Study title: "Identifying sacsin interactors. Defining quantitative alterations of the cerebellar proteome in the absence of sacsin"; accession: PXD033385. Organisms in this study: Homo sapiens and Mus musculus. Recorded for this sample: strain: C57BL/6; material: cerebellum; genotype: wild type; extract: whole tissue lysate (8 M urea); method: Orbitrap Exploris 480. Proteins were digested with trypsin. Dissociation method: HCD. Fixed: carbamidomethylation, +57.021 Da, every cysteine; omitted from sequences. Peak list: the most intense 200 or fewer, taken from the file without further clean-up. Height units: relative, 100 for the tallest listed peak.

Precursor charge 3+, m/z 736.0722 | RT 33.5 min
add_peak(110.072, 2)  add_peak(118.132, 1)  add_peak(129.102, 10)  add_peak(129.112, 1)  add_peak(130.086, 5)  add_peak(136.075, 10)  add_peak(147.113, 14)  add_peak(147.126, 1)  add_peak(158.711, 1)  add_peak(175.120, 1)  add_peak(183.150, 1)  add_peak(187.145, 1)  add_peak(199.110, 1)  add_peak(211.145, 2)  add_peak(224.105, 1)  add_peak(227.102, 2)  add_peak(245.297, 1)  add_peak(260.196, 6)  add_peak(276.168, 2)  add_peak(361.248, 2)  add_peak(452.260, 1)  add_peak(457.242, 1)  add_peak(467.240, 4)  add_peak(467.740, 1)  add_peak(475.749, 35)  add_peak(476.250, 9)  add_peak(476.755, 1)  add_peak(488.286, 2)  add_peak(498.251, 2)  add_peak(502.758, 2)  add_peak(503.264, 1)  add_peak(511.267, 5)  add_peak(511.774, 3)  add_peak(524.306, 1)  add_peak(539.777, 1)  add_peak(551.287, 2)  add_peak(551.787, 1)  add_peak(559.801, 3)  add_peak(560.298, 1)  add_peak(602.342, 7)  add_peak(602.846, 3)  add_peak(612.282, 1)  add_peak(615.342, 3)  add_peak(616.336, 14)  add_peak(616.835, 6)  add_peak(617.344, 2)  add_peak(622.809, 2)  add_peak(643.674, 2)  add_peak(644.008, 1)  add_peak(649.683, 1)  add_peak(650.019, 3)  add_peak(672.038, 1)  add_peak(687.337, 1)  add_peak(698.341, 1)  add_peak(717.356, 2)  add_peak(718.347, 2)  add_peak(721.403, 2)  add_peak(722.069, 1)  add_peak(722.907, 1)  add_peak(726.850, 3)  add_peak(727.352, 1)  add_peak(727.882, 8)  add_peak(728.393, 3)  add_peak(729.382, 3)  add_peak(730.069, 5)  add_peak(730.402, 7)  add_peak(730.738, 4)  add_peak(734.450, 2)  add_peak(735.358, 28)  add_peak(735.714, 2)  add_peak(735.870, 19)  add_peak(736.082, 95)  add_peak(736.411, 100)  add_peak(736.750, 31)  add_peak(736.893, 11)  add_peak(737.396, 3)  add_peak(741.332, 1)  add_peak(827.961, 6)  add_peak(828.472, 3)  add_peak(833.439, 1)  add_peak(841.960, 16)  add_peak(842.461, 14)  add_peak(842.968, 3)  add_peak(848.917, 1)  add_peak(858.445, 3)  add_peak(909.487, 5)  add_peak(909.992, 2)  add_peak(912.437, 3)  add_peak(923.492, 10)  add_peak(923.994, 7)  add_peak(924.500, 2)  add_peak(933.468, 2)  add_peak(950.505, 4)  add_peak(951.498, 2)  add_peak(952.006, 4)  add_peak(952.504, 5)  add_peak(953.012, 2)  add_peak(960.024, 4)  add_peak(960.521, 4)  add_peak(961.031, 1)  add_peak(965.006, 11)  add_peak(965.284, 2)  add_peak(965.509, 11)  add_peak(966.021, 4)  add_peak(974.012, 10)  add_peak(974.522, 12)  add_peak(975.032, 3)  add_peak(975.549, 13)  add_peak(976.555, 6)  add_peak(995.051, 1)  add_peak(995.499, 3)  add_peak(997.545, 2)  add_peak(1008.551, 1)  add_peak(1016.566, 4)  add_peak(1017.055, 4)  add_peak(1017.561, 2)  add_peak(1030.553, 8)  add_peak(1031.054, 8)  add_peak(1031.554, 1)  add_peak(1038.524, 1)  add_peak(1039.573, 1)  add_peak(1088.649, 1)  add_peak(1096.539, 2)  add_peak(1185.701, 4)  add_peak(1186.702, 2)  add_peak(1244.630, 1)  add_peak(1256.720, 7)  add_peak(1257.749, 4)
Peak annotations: 475.749 b8++, 841.960 b16++, 842.461 b16++ 13C, 147.113 y1+, 616.336 b11++, 975.549 y9+, 974.522 b18++ 13C, 965.006 b18-H2O++, 965.509 b18-H2O++ 13C, 923.492 b17++, 974.012 b18++, 136.075 immonium Y, 129.102 y1-H2O+, 476.250 b8++ 13C, 1030.553 b19++, 1031.054 b19++ 13C, 727.882 b14-H2O++, 923.994 b17++ 13C, 1256.720 y12+, 730.402 prec-H2O+++ 13C, 616.835 b11++ 13C, 260.196 y2+, 976.555 y9+ 13C, 511.267 b9++, 130.086 y1-NH3+, 730.069 prec-H2O+++, 1016.566 y19-H2O++, 1017.055 y19-NH3++, 1185.701 y11+, 950.505 b8+, 730.738 prec-H2O+++ 13C2, 467.240 b8-NH3++, 842.968 b16++ 13C2, 559.801 b10++, 975.032 b18++ 13C2, 924.500 b17++ 13C2, 502.758 b9-NH3++, 933.468 b8-NH3+, 110.072 immonium H, 361.248 y3+, 211.145 internal PI, 488.286 y9++, 734.450 y6+, 1017.561 y19-NH3++ 13C, 1186.702 y11+ 13C, 551.287 b10-NH3++, 183.150 internal PI-CO, 503.264 b9-NH3++ 13C, 524.306 y4+, 467.740 b8-NH3++ 13C, 1031.554 b19++ 13C2, 1088.649 y10+, 560.298 b10++ 13C, 476.755 b8++ 13C2, 551.787 b10-NH3++ 13C, 833.439 b16-NH3++, 129.112 a1+
Call: RRGHVTQDAPIPGSPLYTIK
Probability: 0.90
Modifications: none
Molecular formula: C98H160N30O28
Calculated monoisotopic mass: 2205.2018 Da
Precursor error: -3.2 ppm
Share of listed intensity explained: 44%
Bonds covered: 9 of 19
Neutral mass: 2205.195 Da